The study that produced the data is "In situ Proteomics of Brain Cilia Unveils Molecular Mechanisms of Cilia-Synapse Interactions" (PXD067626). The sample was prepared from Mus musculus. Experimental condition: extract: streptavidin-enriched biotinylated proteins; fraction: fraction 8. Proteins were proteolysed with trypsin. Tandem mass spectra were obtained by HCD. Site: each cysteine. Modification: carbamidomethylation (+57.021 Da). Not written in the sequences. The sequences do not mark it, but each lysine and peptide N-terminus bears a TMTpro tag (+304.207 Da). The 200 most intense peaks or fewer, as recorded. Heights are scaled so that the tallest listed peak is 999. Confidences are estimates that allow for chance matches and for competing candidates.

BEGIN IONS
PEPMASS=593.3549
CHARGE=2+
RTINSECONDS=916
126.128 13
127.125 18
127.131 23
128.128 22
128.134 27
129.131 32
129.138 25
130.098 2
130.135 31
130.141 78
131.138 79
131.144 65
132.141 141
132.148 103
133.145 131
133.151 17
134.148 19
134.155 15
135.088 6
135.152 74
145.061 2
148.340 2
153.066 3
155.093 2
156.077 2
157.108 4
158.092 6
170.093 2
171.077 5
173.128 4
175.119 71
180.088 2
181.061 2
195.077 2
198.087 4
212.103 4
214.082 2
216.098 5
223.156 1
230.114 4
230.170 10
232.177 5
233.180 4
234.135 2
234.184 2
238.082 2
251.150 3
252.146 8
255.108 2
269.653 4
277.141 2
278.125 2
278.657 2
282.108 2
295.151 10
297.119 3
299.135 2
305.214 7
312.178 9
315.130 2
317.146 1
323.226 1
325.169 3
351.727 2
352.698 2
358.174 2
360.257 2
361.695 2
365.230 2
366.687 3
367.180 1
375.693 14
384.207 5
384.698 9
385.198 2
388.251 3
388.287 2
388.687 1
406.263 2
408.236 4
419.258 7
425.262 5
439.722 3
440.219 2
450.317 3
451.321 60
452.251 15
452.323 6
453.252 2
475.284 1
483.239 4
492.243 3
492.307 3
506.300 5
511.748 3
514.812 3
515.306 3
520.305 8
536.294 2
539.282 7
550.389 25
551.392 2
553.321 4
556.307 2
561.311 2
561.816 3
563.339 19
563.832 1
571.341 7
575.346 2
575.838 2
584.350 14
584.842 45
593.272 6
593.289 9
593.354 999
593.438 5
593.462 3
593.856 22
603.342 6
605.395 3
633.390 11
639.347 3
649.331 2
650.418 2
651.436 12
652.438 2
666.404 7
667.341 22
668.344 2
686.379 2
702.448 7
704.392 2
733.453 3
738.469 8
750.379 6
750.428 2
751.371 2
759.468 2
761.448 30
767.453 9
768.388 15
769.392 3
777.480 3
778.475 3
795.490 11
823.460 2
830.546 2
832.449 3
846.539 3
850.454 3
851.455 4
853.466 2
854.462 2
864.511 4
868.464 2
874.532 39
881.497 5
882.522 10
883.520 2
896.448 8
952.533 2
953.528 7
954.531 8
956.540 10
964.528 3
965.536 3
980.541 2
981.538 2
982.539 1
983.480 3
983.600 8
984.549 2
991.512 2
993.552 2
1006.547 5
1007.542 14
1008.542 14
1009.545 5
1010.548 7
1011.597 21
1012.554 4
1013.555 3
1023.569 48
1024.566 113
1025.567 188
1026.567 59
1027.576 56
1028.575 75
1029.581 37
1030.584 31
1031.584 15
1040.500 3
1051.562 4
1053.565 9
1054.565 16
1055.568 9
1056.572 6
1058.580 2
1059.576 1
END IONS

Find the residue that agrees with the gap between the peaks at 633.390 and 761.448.
The separation is 128.058, consistent with glutamine (Q) at residue mass 128.059.

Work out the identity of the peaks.
126.128: reporter | 127.125: reporter | 127.131: reporter | 128.128: reporter | 128.134: reporter | 129.131: reporter | 129.138: reporter | 130.135: reporter | 130.141: reporter | 131.138: reporter | 131.144: reporter | 132.141: reporter | 132.148: reporter | 133.145: reporter | 133.151: reporter | 134.148: reporter | 134.155: reporter | 135.152: reporter | 157.108: y1-H2O | 158.092: y1-NH3 | 175.119: y1 | 295.151: y2-NH3 | 305.214: intact tag | 312.178: y2 | 408.236: y3-NH3 | 419.258: b1 | 425.262: y3 | 492.307: a2 | 506.300: b6²⁺ | 520.305: b2 | 536.294: y4-NH3 | 553.321: y4 | 584.350: p-H2O²⁺ | 584.842: p-NH3²⁺ | 593.354: p²⁺ | 593.856: p²⁺+i | 605.395: a3 | 633.390: b3 | 666.404: y5 | 733.453: a4 | 750.428: y6-NH3 | 761.448: b4 | 767.453: y6 | 846.539: a5 | 874.532: b5 | 983.600: a6 | 1011.597: b6

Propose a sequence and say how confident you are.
{"NTLQLHR": 0.99}

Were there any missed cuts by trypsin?
None were missed.

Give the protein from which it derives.
Large ribosomal subunit protein eL15 (Rpl15, Q9CZM2), residues 196 to 202.

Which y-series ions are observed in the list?
y1, y2, y3, y4, y5 and y6.